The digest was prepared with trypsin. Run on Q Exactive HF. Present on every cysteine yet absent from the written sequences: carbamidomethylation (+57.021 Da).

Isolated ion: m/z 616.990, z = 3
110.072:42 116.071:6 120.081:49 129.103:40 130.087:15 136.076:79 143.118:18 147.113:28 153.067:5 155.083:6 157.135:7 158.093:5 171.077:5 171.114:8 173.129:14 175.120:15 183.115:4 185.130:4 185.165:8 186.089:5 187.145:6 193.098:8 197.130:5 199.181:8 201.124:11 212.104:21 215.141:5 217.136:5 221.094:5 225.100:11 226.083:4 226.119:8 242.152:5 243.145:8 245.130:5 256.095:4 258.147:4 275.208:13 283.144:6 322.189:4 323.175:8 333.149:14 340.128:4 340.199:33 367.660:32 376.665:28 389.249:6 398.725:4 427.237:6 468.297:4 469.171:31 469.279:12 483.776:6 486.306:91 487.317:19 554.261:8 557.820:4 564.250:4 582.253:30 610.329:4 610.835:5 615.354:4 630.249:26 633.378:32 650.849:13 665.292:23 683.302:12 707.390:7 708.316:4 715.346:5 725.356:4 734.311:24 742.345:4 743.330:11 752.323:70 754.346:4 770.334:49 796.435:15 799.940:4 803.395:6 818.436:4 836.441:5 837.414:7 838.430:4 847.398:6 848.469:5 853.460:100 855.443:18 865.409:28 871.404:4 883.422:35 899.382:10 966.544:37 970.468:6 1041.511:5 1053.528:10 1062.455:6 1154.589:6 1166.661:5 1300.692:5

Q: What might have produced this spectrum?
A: HSDELTSLLGYFPNKK, 0.99

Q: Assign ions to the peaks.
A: 110.072 H immonium, 120.081 F immonium, 129.103 y1-H2O, 130.087 y1-NH3, 136.076 Y immonium, 143.118 LG-CO internal, 147.113 y1, 171.114 LG internal, 173.129 SL-CO internal, 183.115 SL-H2O internal, 187.145 LT-CO internal, 193.098 GY-CO internal, 197.130 LT-H2O internal, 201.124 SL internal, 212.104 PN internal, 215.141 LT internal, 217.136 FP-CO internal, 221.094 GY internal, 225.100 b2, 226.083 b4-H2O++, 243.145 NK internal, 245.130 FP internal, 275.208 y2, 333.149 b6-H2O++, 340.128 b3, 340.199 PNK internal, 376.665 b7-H2O++, 389.249 y3, 398.725 y6++, 427.237 y7++, 468.297 y4-H2O, 469.171 b4, 469.279 y4-NH3, 483.776 y8++, 486.306 y4, 554.261 a5, 564.250 b5-H2O, 582.253 b5, 633.378 y5, 665.292 b6-H2O, 683.302 b6, 742.345 a7, 752.323 b7-H2O, 770.334 b7, 796.435 y6, 836.441 y7-NH3, 853.460 y7, 865.409 b8-H2O, 883.422 b8, 966.544 y8, 1053.528 b10, 1166.661 y10

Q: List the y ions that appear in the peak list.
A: y1, y2, y3, y4, y5, y6, y7, y8 and y10.

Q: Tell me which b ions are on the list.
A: b2, b3, b4, b5, b6, b7, b8 and b10.